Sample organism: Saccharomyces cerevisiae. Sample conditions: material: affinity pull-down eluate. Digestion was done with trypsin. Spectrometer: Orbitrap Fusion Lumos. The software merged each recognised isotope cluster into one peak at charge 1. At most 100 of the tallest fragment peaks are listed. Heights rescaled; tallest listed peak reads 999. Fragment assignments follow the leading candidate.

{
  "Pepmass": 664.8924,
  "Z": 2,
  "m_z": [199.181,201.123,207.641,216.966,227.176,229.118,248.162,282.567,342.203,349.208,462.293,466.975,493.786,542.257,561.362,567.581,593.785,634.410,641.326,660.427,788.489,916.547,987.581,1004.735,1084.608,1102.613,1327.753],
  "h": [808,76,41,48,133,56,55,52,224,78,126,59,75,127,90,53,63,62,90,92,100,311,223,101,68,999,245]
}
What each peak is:
- 248.16: y2 +TK
- 349.21: y3 +T
- 462.29: y4 +L
- 561.36: y5 +V
- 660.43: y6 +V
- 788.49: y7 +Q
- 916.55: y9 +GA
- 987.58: y10 +A
- 1102.61: y11 +D
- 227.18: b2 +II
- 342.20: b3 +D
- 1084.61: y11-H2O
- 199.18: a2
- 201.12: internal ID-CO
- 229.12: internal ID
Best match: IIDAGAQVVLTTK (prob. 99%)
Calculated mass: 1327.7711 Da; Error: -0.7 ppm; Matched intensity: 77%; Cleavages seen: 9 of 12; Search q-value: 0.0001; Residues whose order the peaks leave open: G5-A6, T12-K13